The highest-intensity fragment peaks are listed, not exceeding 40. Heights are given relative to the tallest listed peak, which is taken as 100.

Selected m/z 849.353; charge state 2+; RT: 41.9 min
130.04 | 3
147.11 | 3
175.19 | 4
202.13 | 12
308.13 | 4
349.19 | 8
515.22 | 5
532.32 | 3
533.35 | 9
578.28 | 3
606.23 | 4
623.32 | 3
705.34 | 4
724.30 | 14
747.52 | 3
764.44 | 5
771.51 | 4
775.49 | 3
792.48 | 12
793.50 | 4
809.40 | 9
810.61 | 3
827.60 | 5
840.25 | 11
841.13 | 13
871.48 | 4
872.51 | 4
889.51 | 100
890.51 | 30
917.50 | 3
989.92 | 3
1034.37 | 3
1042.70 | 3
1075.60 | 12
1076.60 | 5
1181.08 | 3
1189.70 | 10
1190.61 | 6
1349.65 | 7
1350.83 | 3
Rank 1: SNFC(cam)NWPSGDTQER [0.99]
Modifications: carbamidomethylation on C4; Explained intensity: 77%; Backbone bonds with an ion: 9 of 13; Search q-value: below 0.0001; Source protein: Uncharacterized protein (TGME49_226290, S8GFA6); Taxon: Toxoplasma gondii; Residues whose order the peaks leave open: S1-N2, G9-D10, T11-E13
Labelled peaks: y8 at 889.51; y8 13C at 890.51; y9 at 1075.60; y7 at 792.48; b2 at 202.13; precursor-H2O(2+) at 840.25; y10 at 1189.70; b6 at 809.40; y4 at 533.35; b3 at 349.19; y11 at 1349.65; y10 13C at 1190.61; y9 13C at 1076.60; y7 13C at 793.50; y1 at 175.19; y6 at 705.34; y8-NH3 at 872.51; y8-H2O at 871.48; b5-NH3 at 606.23; y11 13C at 1350.83; y7-NH3 at 775.49; b5 at 623.32

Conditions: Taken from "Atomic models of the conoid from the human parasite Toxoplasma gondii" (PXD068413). Origin (species): Toxoplasma gondii. Proteins were proteolysed with trypsin. What were the spectra measured on? Orbitrap Eclipse. MS2 resolution: low (0.5 m/z tolerance).